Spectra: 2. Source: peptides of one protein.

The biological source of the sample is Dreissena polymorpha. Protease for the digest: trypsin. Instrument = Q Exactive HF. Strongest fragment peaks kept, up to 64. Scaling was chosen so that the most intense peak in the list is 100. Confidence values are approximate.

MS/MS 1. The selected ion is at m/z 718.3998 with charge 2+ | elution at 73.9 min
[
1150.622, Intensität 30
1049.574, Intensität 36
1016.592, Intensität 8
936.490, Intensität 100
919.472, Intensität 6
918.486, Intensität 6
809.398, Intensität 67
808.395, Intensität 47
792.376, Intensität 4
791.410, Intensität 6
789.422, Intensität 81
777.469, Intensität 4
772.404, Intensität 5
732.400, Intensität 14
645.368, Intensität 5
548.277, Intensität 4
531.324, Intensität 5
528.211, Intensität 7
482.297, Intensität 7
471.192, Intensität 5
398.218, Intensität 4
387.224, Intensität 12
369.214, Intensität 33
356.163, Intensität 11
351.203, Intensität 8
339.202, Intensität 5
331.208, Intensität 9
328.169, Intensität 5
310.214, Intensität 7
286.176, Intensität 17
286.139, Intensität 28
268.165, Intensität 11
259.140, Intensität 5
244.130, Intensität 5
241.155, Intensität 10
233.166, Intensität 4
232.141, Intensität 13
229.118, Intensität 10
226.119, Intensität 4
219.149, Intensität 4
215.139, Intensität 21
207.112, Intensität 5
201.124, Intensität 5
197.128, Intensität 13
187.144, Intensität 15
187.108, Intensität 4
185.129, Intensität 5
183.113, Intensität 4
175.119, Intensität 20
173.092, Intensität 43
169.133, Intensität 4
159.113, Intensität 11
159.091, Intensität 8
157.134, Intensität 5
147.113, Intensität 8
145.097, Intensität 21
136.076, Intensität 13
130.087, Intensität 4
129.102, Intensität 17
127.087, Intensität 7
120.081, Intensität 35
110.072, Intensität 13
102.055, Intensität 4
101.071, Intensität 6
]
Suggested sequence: TALTLFGSNSIVGR
Confidence: near certain
Identified fragments:
[
1150.622, Intensität 30 "y11"
1049.574, Intensität 36 "y10"
1016.592, Intensität 8 "n/a"
936.490, Intensität 100 "y9"
919.472, Intensität 6 "y9-NH3"
918.486, Intensität 6 "y9-H2O"
809.398, Intensität 67 "n/a"
808.395, Intensität 47 "n/a"
792.376, Intensität 4 "n/a"
791.410, Intensität 6 "n/a"
789.422, Intensität 81 "y8"
777.469, Intensität 4 "n/a"
772.404, Intensität 5 "n/a"
732.400, Intensität 14 "y7"
645.368, Intensität 5 "y6"
548.277, Intensität 4 "n/a"
531.324, Intensität 5 "y5"
528.211, Intensität 7 "n/a"
482.297, Intensität 7 "b5-H2O"
471.192, Intensität 5 "n/a"
398.218, Intensität 4 "n/a"
387.224, Intensität 12 "b4"
369.214, Intensität 33 "b4-H2O"
356.163, Intensität 11 "n/a"
351.203, Intensität 8 "n/a"
339.202, Intensität 5 "n/a"
331.208, Intensität 9 "y3"
328.169, Intensität 5 "n/a"
310.214, Intensität 7 "n/a"
286.176, Intensität 17 "b3"
286.139, Intensität 28 "n/a"
268.165, Intensität 11 "b3-H2O"
259.140, Intensität 5 "n/a"
244.130, Intensität 5 "n/a"
241.155, Intensität 10 "n/a"
233.166, Intensität 4 "n/a"
232.141, Intensität 13 "y2"
229.118, Intensität 10 "n/a"
226.119, Intensität 4 "n/a"
219.149, Intensität 4 "n/a"
215.139, Intensität 21 "int(LT)"
207.112, Intensität 5 "n/a"
201.124, Intensität 5 "int(SI)"
197.128, Intensität 13 "int(LT-H2O)"
187.144, Intensität 15 "int(LT-CO)"
187.108, Intensität 4 "n/a"
185.129, Intensität 5 "int(AL)"
183.113, Intensität 4 "int(SI-H2O)"
175.119, Intensität 20 "y1"
173.092, Intensität 43 "b2"
169.133, Intensität 4 "n/a"
159.113, Intensität 11 "n/a"
159.091, Intensität 8 "n/a"
157.134, Intensität 5 "int(AL-CO)"
147.113, Intensität 8 "n/a"
145.097, Intensität 21 "a2"
136.076, Intensität 13 "n/a"
130.087, Intensität 4 "n/a"
129.102, Intensität 17 "n/a"
127.087, Intensität 7 "n/a"
120.081, Intensität 35 "imm. F"
110.072, Intensität 13 "n/a"
102.055, Intensität 4 "n/a"
101.071, Intensität 6 "n/a"
]

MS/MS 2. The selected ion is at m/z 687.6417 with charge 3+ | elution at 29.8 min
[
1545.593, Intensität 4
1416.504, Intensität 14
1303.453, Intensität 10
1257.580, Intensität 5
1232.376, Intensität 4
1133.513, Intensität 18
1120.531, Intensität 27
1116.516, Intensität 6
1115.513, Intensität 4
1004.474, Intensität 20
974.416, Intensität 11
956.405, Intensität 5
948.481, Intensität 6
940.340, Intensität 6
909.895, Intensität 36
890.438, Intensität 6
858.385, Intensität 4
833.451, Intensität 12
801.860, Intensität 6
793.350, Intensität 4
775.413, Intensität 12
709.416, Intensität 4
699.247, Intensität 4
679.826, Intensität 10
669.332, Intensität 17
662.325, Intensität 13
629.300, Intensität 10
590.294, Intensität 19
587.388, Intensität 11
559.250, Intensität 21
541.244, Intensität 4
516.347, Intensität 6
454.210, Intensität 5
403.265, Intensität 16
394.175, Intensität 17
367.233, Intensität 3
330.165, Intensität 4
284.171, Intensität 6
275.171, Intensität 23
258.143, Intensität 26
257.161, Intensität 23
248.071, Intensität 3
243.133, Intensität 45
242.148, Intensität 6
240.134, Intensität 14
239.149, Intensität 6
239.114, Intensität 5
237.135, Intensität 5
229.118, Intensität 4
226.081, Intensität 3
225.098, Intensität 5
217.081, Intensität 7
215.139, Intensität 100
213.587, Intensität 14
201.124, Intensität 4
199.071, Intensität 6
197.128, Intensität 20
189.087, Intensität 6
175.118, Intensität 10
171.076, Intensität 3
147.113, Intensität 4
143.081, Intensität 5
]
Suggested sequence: LESQ[Deamidated]EDTHGDDMDALKQK
Confidence: near certain
Identified fragments:
[
1545.593, Intensität 4 "b14"
1416.504, Intensität 14 "n/a"
1303.453, Intensität 10 "n/a"
1257.580, Intensität 5 "y11"
1232.376, Intensität 4 "n/a"
1133.513, Intensität 18 "n/a"
1120.531, Intensität 27 "y10"
1116.516, Intensität 6 "n/a"
1115.513, Intensität 4 "n/a"
1004.474, Intensität 20 "n/a"
974.416, Intensität 11 "y17++"
956.405, Intensität 5 "n/a"
948.481, Intensität 6 "y8"
940.340, Intensität 6 "n/a"
909.895, Intensität 36 "y16++"
890.438, Intensität 6 "n/a"
858.385, Intensität 4 "n/a"
833.451, Intensität 12 "y7"
801.860, Intensität 6 "y14++"
793.350, Intensität 4 "y14-NH3++"
775.413, Intensität 12 "n/a"
709.416, Intensität 4 "n/a"
699.247, Intensität 4 "n/a"
679.826, Intensität 10 "y12++"
669.332, Intensität 17 "n/a"
662.325, Intensität 13 "n/a"
629.300, Intensität 10 "y11++"
590.294, Intensität 19 "n/a"
587.388, Intensität 11 "y5"
559.250, Intensität 21 "n/a"
541.244, Intensität 4 "n/a"
516.347, Intensität 6 "y4"
454.210, Intensität 5 "n/a"
403.265, Intensität 16 "y3"
394.175, Intensität 17 "n/a"
367.233, Intensität 3 "n/a"
330.165, Intensität 4 "b3"
284.171, Intensität 6 "n/a"
275.171, Intensität 23 "y2"
258.143, Intensität 26 "y2-NH3"
257.161, Intensität 23 "y2-H2O"
248.071, Intensität 3 "n/a"
243.133, Intensität 45 "b2"
242.148, Intensität 6 "n/a"
240.134, Intensität 14 "n/a"
239.149, Intensität 6 "n/a"
239.114, Intensität 5 "int(TH)"
237.135, Intensität 5 "n/a"
229.118, Intensität 4 "n/a"
226.081, Intensität 3 "n/a"
225.098, Intensität 5 "n/a"
217.081, Intensität 7 "int(ES)"
215.139, Intensität 100 "a2"
213.587, Intensität 14 "n/a"
201.124, Intensität 4 "n/a"
199.071, Intensität 6 "int(ES-H2O)"
197.128, Intensität 20 "n/a"
189.087, Intensität 6 "int(ES-CO)"
175.118, Intensität 10 "n/a"
171.076, Intensität 3 "n/a"
147.113, Intensität 4 "y1"
143.081, Intensität 5 "n/a"
]

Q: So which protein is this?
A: Superoxide dismutase copper/zinc binding domain-containing protein (DPMN_117744, A0A9D4JL19).

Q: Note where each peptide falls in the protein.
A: LESQEDTHGDDMDALKQK (38-55), TALTLFGSNSIVGR (209-222).

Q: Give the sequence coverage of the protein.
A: Of the 268 residues in the protein, the peptides cover 32, or 12%.